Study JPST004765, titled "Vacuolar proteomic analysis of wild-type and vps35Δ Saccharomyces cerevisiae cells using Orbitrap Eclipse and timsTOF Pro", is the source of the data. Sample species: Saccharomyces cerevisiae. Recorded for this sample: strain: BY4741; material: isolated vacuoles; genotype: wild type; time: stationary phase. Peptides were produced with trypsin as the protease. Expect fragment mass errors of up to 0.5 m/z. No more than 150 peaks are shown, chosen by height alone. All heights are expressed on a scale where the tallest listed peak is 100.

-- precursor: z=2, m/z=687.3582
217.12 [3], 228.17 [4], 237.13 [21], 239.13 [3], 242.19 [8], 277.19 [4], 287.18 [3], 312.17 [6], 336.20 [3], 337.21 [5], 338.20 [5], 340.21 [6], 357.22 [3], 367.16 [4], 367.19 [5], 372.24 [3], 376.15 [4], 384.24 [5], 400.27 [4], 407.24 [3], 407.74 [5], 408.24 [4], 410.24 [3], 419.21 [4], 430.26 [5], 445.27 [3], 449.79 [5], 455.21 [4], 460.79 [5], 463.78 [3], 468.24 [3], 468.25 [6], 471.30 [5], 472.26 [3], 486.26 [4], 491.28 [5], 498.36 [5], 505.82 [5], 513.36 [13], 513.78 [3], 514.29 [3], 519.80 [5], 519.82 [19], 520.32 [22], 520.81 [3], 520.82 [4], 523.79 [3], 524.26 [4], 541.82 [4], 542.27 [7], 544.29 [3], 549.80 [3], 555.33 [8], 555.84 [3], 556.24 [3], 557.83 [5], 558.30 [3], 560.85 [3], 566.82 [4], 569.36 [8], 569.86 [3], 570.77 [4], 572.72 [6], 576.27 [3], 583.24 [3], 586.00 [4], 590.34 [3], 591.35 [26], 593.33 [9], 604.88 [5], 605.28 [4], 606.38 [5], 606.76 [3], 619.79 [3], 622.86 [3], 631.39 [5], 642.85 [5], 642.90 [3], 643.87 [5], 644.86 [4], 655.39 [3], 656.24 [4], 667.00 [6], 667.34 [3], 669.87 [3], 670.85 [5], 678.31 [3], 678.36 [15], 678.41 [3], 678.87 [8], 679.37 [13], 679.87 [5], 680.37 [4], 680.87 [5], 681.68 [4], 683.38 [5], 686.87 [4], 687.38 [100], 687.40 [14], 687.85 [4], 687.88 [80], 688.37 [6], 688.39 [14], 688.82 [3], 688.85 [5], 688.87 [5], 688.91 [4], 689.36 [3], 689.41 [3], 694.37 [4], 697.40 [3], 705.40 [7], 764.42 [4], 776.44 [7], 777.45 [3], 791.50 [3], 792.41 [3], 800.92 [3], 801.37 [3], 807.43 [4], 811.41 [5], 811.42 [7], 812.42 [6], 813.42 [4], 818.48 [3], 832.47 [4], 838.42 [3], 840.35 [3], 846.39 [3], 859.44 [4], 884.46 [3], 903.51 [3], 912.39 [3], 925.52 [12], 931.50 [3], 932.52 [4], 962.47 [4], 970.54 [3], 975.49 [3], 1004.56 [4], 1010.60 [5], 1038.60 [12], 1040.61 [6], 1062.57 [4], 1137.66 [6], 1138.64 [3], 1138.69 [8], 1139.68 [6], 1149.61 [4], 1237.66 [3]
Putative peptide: DVRPSQELIVAM(ox)
Confidence in the match: 0.99
Lower-ranked matches: -
PTMs: oxidation on M12
Molecular formula: C58H100N16O20S
Calculated monoisotopic mass: 1372.7021 Da
Precursor error: -0.1 ppm
Explained intensity: 12%
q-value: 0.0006
From protein: Transcriptional regulator MIT1 (MIT1, P40002)
Location: 213-224
Specificity: one end was not made by the enzyme
Order not shown by the fragments: D1-P4, E7-L8, A11-M12
Peaks accounted for:
  237.13 y2
  336.20 y3
  468.25 b4
  519.82 b9 2+
  555.33 b5
  678.36 parent-H2O 2+
  683.38 b6
  925.52 b8
  1038.60 b9
  1137.66 b10
  1138.64 b10 isotope